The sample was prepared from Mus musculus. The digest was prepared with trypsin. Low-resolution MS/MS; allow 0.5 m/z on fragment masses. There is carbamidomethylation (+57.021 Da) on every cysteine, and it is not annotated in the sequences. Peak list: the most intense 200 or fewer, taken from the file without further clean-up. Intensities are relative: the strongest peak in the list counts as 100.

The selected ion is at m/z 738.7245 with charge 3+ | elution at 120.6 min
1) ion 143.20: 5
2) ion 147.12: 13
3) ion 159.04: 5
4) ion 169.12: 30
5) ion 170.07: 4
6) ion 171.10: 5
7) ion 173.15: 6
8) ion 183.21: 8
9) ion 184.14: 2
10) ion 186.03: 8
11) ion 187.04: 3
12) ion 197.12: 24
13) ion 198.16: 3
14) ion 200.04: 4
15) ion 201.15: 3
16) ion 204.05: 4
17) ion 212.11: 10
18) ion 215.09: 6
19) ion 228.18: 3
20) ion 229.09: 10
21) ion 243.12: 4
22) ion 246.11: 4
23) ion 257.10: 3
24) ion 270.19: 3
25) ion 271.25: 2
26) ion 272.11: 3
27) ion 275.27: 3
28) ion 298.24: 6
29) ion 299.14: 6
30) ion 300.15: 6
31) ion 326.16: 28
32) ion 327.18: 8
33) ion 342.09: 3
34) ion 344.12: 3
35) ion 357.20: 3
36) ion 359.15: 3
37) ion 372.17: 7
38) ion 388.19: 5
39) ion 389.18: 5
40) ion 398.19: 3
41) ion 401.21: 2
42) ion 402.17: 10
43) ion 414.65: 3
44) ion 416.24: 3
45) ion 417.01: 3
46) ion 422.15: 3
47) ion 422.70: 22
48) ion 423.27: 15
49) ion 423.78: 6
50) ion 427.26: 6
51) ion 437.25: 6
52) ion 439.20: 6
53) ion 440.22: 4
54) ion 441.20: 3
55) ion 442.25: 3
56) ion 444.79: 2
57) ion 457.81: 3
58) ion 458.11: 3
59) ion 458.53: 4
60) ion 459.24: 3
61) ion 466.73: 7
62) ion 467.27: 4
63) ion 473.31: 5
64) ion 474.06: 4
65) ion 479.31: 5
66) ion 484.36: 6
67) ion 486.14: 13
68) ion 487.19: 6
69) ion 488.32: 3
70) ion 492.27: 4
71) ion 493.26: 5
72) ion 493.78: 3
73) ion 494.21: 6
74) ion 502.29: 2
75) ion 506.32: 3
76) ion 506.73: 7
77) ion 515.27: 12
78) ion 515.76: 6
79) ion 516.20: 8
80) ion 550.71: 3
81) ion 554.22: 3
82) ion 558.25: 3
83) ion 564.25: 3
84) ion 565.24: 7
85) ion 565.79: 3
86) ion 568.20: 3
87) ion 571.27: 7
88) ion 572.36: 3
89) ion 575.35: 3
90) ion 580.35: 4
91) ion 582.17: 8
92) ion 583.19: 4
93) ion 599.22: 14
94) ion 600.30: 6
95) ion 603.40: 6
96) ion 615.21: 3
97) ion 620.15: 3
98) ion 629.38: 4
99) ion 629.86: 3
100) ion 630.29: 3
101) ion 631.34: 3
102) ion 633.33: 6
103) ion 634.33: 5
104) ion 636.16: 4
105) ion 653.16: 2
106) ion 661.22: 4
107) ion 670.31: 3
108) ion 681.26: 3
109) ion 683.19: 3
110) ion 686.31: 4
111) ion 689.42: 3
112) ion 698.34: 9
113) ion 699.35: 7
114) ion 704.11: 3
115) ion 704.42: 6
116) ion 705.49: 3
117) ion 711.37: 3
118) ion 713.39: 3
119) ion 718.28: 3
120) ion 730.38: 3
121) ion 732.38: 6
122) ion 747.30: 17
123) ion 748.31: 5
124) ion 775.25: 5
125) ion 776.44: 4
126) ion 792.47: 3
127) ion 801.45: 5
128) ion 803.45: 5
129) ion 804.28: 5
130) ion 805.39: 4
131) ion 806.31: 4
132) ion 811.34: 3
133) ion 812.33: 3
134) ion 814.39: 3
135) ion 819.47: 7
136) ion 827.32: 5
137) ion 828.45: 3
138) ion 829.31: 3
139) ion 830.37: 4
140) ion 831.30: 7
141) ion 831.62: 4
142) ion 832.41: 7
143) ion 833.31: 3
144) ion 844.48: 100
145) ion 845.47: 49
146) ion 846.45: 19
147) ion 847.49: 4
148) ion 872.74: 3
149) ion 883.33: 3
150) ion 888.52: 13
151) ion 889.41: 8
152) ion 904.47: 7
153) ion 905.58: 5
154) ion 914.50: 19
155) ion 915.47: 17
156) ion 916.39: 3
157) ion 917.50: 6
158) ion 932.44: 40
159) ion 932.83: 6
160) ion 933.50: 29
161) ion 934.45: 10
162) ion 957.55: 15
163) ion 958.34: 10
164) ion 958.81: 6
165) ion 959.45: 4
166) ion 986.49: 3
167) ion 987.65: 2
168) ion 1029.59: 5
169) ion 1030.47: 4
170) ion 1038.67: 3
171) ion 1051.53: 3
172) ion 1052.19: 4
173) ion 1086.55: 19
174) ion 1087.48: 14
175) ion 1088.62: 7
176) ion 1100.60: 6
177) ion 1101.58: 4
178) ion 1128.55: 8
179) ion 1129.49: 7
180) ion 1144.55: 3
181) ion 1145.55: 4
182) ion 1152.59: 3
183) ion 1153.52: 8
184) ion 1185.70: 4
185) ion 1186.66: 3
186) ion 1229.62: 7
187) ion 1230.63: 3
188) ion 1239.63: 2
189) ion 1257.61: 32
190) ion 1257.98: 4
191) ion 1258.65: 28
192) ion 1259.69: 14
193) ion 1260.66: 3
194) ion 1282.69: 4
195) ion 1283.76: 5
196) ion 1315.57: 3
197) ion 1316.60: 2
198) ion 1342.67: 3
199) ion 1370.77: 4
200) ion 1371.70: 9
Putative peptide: LN[Deamidated]AFREVTPVELPNCNLVK
Confidence: highly likely, 95%
Other contenders: none
Mods: deamidation on N2; Chemical formula: C98H160N26O30S; Precursor mass error: +0.1 ppm; Matched intensity: 31%; Backbone bonds with an ion: 12 of 18; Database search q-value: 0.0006; Taxon: Mus musculus; Observed mass: 2213.152 Da; Order not shown by the fragments: L1-N2, F4-R5, V7-T8, N14-C15, N16-V18
Explained peaks: [(147.12, "y1"), (212.11, "b2-NH3"), (229.09, "b2"), (300.15, "b3"), (422.70, "y7++"), (473.31, "y4"), (515.27, "b9++"), (603.40, "b5"), (732.38, "b6"), (747.30, "y6"), (748.31, "y6 isotope"), (844.48, "y7"), (845.47, "y7 isotope"), (914.50, "b8-H2O"), (932.44, "b8"), (957.55, "y8"), (1029.59, "b9"), (1030.47, "b9 isotope"), (1086.55, "y9"), (1087.48, "y9 isotope"), (1128.55, "b10"), (1185.70, "y10"), (1186.66, "y10 isotope"), (1257.61, "b11"), (1282.69, "y11"), (1370.77, "b12")]